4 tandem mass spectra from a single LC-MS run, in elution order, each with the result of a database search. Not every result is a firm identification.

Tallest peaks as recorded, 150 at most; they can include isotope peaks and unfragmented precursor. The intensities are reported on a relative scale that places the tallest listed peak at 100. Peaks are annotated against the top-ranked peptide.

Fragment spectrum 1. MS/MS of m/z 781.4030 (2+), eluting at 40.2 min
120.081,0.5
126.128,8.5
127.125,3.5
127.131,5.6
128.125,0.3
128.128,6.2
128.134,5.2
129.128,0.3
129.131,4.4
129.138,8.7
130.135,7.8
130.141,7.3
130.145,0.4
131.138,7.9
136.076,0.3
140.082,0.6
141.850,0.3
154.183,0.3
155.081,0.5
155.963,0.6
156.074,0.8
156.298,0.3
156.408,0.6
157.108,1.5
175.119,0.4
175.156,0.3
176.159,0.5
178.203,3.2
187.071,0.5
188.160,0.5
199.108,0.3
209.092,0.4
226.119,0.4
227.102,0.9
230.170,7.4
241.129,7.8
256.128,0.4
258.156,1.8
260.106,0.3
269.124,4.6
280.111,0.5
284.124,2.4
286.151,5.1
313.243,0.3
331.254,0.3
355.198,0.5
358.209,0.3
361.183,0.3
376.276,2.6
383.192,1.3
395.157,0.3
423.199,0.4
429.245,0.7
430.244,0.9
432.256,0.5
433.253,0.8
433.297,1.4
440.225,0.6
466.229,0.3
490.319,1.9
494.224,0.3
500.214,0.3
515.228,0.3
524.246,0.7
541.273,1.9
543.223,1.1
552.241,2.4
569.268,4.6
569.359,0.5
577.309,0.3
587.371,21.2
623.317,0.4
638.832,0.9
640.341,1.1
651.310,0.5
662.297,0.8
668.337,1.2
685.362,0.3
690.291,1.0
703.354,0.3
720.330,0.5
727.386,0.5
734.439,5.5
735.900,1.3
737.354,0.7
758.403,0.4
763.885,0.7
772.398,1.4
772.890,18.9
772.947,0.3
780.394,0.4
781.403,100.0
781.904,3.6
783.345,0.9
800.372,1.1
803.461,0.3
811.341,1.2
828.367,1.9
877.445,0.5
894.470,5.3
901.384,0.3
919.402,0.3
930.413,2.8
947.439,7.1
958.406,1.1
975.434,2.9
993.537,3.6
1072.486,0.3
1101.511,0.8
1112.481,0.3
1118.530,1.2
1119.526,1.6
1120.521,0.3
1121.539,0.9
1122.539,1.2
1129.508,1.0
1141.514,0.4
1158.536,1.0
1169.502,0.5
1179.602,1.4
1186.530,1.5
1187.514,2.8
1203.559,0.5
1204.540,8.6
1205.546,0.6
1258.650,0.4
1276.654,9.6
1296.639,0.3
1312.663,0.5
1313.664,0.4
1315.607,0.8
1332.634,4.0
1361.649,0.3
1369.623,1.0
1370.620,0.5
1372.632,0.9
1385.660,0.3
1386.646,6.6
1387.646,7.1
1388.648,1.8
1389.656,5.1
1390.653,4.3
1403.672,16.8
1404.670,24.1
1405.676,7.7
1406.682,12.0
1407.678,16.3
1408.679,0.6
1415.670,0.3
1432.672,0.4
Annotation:
- y1, 376.276
- y2, 433.297
- y3, 490.319
- y4, 587.371
- y5, 734.439
- y6, 894.470
- y7, 993.537
- y9, 1179.602
- y10, 1276.654
- y10^2+, 638.832
- y11^2+, 703.354
- b2, 286.151
- b4, 440.225
- b5, 569.268
- b6, 668.337
- b7, 828.367
- b8, 975.434
- b9, 1072.486
- b10, 1129.508
- b11, 1186.530
- y4-H2O, 569.359
- y6-NH3, 877.445
- y10-H2O, 1258.650
- b2-NH3, 269.124
- b4-NH3, 423.199
- b5-NH3, 552.241
- b6-NH3, 651.310
- b7-NH3, 811.341
- b8-NH3, 958.406
- b10-NH3, 1112.481
- b11-NH3, 1169.502
- a2, 258.156
- a5, 541.273
- a6, 640.341
- a7, 800.372
- a8, 947.439
- a10, 1101.511
- a11, 1158.536
- precursor-H2O^2+, 772.398
- precursor-NH3^2+, 772.890
- precursor^2+, 781.403
- internal EPG, 284.124
- internal PGEV, 383.192
- internal PGEVC[Carbamidomethyl], 543.223
- internal PGEVC[Carbamidomethyl]F, 690.291
- imm. F, 120.081
- tag ion, 230.170
- tag reporter, 126.128
- tag reporter, 127.125
- tag reporter, 127.131
- tag reporter, 128.125
- tag reporter, 128.128
- tag reporter, 128.134
- tag reporter, 129.128
- tag reporter, 129.131
- tag reporter, 129.138
- tag reporter, 130.135
- tag reporter, 130.141
- tag reporter, 130.145
- tag reporter, 131.138
- precursor^2+ 13C, 781.904
Best hit: REPGEVC[Carbamidomethyl]FPGGK[TMT6plex] (confidence 0.99)
Molecular formula: C65[13C]4H109N18[15N]O20S | Bond coverage: 11 of 11 | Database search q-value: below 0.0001 | Protein match: Peroxisomal coenzyme A diphosphatase NUDT7 (Nudt7, Q99P30) | Location: 66-77 | Residues whose order the peaks leave open: none

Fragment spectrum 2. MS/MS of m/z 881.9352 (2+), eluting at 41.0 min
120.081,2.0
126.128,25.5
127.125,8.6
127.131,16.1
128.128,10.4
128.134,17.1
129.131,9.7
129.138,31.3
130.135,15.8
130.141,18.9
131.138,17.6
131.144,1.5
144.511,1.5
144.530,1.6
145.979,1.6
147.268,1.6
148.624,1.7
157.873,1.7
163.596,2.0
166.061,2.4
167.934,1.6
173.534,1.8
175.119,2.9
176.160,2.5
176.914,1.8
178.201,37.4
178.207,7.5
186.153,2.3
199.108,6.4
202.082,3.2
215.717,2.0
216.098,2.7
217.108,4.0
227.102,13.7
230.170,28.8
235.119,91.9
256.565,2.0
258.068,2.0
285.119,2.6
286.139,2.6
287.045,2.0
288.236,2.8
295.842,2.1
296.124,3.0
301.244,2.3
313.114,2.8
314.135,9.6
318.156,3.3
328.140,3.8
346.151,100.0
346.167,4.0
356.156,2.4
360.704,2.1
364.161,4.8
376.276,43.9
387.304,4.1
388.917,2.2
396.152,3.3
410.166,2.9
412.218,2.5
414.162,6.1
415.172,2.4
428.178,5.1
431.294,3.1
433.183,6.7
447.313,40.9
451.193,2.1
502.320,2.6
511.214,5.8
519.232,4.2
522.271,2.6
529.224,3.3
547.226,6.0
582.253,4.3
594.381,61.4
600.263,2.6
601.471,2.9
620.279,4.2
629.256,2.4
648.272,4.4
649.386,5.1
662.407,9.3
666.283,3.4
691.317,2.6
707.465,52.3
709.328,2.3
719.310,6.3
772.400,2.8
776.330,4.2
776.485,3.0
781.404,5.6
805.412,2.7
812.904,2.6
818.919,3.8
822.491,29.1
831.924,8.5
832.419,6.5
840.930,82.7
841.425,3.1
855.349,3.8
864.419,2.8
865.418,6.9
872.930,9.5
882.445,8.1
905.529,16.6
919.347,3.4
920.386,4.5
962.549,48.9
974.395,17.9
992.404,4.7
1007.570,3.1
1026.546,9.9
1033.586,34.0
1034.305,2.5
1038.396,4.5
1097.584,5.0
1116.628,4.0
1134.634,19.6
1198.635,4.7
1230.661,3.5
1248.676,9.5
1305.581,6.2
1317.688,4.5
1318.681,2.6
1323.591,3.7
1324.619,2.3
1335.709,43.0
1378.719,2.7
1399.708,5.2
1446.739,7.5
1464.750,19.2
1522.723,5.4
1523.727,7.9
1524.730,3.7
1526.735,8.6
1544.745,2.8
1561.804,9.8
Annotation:
- y1, 376.276
- y2, 447.313
- y3, 594.381
- y4, 707.465
- y5, 822.491
- y7, 1026.546
- y8, 1097.584
- y9, 1198.635
- y11, 1399.708
- b2, 235.119
- b3, 364.161
- b4, 451.193
- b6, 666.283
- y6-CH4SO, 905.529
- y7-CH4SO, 962.549
- y8-CH4SO, 1033.586
- y9-CH4SO, 1134.634
- y10-CH4SO, 1248.676
- y11-CH4SO, 1335.709
- y12-CH4SO, 1464.750
- y13-CH4SO, 1561.804
- b2-H2O, 217.108
- b3-H2O, 346.151
- b4-H2O, 433.183
- b5-H2O, 547.226
- b6-H2O, 648.272
- b7-H2O, 719.310
- b8-H2O, 776.330
- b10-CH4SO, 992.404
- b10-H2O, 1038.396
- b13-CH4SO, 1323.591
- precursor-H2O^2+, 872.930
- internal PE-CO, 199.108
- internal SN, 202.082
- internal NT, 216.098
- internal PE, 227.102
- internal PES-H2O, 296.124
- internal PES, 314.135
- internal PESN, 428.178
- internal PESNT, 529.224
- internal PESNTA, 600.263
- imm. F, 120.081
- tag ion, 230.170
- tag reporter, 126.128
- tag reporter, 127.125
- tag reporter, 127.131
- tag reporter, 128.128
- tag reporter, 128.134
- tag reporter, 129.131
- tag reporter, 129.138
- tag reporter, 130.135
- tag reporter, 130.141
- tag reporter, 131.138
- tag reporter, 131.144
Best hit: HPESNTAGM[Oxidation]DIFAK[TMT6plex] (confidence 0.99)
Molecular formula: C73[13C]4H120N19[15N]O25S | Bond coverage: 11 of 13 | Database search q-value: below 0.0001 | Protein match: Chloride intracellular channel protein 4 (Clic4, Q9QYB1) | Location: 111-124 | Residues whose order the peaks leave open: H1-P2, G8-M9

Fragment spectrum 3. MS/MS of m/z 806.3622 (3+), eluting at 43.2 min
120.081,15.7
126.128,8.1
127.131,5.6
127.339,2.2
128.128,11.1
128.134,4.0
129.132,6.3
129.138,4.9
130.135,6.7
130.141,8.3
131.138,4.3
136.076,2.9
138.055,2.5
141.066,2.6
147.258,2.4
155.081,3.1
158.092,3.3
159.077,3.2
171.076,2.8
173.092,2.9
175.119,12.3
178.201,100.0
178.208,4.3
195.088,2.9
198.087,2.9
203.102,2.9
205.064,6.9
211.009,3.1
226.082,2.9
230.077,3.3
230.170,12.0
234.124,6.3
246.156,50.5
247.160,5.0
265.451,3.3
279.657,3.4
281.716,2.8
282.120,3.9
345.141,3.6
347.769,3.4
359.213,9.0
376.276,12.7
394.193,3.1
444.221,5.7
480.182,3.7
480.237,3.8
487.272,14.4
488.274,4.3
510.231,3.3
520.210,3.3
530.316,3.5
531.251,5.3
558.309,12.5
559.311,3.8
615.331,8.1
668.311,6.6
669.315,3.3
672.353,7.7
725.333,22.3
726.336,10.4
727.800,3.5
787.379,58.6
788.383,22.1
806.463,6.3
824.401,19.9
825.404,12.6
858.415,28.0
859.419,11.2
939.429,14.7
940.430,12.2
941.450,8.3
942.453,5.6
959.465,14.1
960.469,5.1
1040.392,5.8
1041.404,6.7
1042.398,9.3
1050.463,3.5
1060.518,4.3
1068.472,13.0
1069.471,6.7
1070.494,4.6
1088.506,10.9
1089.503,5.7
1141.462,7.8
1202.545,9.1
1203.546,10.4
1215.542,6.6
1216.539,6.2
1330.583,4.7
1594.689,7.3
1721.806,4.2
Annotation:
- y1, 175.119
- y2, 246.156
- y4, 444.221
- y5, 531.251
- y6, 668.311
- y7, 725.333
- y8, 824.401
- y9, 939.429
- y10, 1068.472
- y11, 1215.542
- b1, 359.213
- b2, 487.272
- b3, 558.309
- b4, 615.331
- b5, 672.353
- b6, 787.379
- b7, 858.415
- b8, 959.465
- b9, 1088.506
- b10, 1202.545
- y1-NH3, 158.092
- y10-H2O, 1050.463
- b8-H2O, 941.450
- b9-H2O, 1070.494
- a3, 530.316
- a9, 1060.518
- internal AT-H2O, 155.081
- internal ST[Dehydrated], 171.076
- internal AT, 173.092
- internal GH, 195.088
- internal GGD, 230.077
- internal GHS, 282.120
- internal TEN, 345.141
- imm. F, 120.081
- tag ion, 230.170
- tag reporter, 126.128
- tag reporter, 127.131
- tag reporter, 128.128
- tag reporter, 128.134
- tag reporter, 129.132
- tag reporter, 129.138
- tag reporter, 130.135
- tag reporter, 130.141
- tag reporter, 131.138
- y2 13C, 247.160
- b2 13C, 488.274
- b3 13C, 559.311
- y6 13C, 669.315
- y7 13C, 726.336
- b6 13C, 788.383
- y8 13C, 825.404
- b7 13C, 859.419
- y9 13C, 940.430
- b8-H2O 13C, 942.453
- b8 13C, 960.469
- y10 13C, 1069.471
- b9 13C, 1089.503
- b10 13C, 1203.546
- y11 13C, 1216.539
Best hit: [TMT6plex]-EQAGGDATENFEDVGHST[Dehydrated]DAR (confidence 0.65); [TMT6plex]-EQAGGDATENFEDVGHSTD[Dehydrated]AR (confidence 0.25)
Protein match: Cytochrome b5 (Cyb5a, P56395) | Location: 53-73

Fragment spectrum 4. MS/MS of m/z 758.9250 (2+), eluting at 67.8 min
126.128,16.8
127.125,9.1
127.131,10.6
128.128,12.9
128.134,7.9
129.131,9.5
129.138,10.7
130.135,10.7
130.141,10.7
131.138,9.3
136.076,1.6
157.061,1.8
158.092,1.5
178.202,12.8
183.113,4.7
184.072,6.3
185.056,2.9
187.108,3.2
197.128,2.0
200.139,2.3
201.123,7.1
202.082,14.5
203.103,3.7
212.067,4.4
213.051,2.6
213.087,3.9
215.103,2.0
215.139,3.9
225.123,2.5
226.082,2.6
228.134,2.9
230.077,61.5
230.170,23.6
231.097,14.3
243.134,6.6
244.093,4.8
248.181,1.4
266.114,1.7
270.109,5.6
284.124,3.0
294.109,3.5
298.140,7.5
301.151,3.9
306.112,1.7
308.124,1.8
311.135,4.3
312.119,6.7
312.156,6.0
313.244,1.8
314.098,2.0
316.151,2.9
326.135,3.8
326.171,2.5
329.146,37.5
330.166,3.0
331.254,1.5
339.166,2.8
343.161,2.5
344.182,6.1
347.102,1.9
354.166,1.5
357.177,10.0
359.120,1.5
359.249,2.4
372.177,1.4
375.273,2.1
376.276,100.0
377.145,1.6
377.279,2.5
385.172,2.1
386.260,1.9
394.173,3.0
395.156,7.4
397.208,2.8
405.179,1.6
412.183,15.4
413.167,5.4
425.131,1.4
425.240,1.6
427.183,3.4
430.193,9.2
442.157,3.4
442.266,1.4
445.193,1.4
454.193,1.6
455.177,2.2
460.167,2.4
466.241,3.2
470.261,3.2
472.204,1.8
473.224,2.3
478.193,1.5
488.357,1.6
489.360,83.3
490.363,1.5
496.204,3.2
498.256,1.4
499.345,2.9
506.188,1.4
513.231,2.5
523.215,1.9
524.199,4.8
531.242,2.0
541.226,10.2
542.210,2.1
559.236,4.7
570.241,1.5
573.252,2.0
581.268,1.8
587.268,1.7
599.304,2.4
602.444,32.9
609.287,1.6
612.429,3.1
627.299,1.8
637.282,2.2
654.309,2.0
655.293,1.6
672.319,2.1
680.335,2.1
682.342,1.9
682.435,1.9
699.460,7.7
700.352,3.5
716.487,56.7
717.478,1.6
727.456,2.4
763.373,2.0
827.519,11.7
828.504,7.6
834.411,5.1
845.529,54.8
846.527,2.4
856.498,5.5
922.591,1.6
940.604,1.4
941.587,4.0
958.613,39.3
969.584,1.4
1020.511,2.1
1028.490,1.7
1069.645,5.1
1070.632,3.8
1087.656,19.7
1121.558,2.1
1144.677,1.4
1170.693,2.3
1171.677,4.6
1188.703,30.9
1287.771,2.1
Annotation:
- y1, 376.276
- y2, 489.360
- y3, 602.444
- y4, 716.487
- y5, 845.529
- y6, 958.613
- y7, 1087.656
- y8, 1188.703
- y9, 1287.771
- b2, 230.077
- b3, 329.146
- b4, 430.193
- b5, 559.236
- b6, 672.319
- b9, 1028.490
- y1-NH3, 359.249
- y4-NH3, 699.460
- y5-H2O, 827.519
- y5-NH3, 828.504
- y6-H2O, 940.604
- y6-NH3, 941.587
- y7-H2O, 1069.645
- y7-NH3, 1070.632
- y8-H2O, 1170.693
- y8-NH3, 1171.677
- b2-H2O, 212.067
- b2-NH3, 213.051
- b3-H2O, 311.135
- b3-NH3, 312.119
- b4-H2O, 412.183
- b4-NH3, 413.167
- b5-H2O, 541.226
- b5-NH3, 542.210
- b6-H2O, 654.309
- b6-NH3, 655.293
- a2, 202.082
- a3, 301.151
- a5, 531.242
- internal VT-H2O, 183.113
- internal DV-CO, 187.108
- internal NL-CO, 200.139
- internal VT, 201.123
- internal TE-CO, 203.103
- internal TE-H2O, 213.087
- internal DV, 215.103
- internal EL-CO, 215.139
- internal EL-H2O, 225.123
- internal EN-H2O, 226.082
- internal NL, 228.134
- internal TE, 231.097
- internal EL, 243.134
- internal EN, 244.093
- internal DVT-H2O, 298.140
- internal VTE-H2O, 312.156
- internal DVT, 316.151
- internal TEL-H2O, 326.171
- internal VTE, 330.166
- internal LEN-H2O, 339.166
- internal TEL, 344.182
- internal ELE-H2O, 354.166
- internal LEN, 357.177
- internal ELE, 372.177
- internal DVTE, 445.193
- internal LENL, 470.261
- internal TELE, 473.224
- tag ion, 230.170
- tag reporter, 126.128
- tag reporter, 127.125
- tag reporter, 127.131
- tag reporter, 128.128
- tag reporter, 128.134
- tag reporter, 129.131
- tag reporter, 129.138
- tag reporter, 130.135
- tag reporter, 130.141
- tag reporter, 131.138
- y1 13C, 377.279
- y2 13C, 490.363
- y5 13C, 846.527
Best hit: NDVTELENLIK[TMT6plex] (confidence 0.99)
Molecular formula: C63[13C]4H114N15[15N]O23 | Bond coverage: 9 of 10 | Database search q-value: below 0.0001 | Protein match: Swi5-dependent recombination DNA repair protein 1 homolog (Sfr1, Q8BP27) | Location: 256-266 | Residues whose order the peaks leave open: N1-D2

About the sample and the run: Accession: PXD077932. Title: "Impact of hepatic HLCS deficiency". Sample from Mus musculus. Experimental condition: run type: fraction series; material: liver; genotype: Hlcs floxed; time: 24 h fasted; tmt mix: eGFP-injected control and iCre-injected Hlcs liver knockout; fraction: 21. Peptides were generated by digestion with trypsin. The fragmentation method was HCD, and the measurements were made on Orbitrap Fusion Lumos.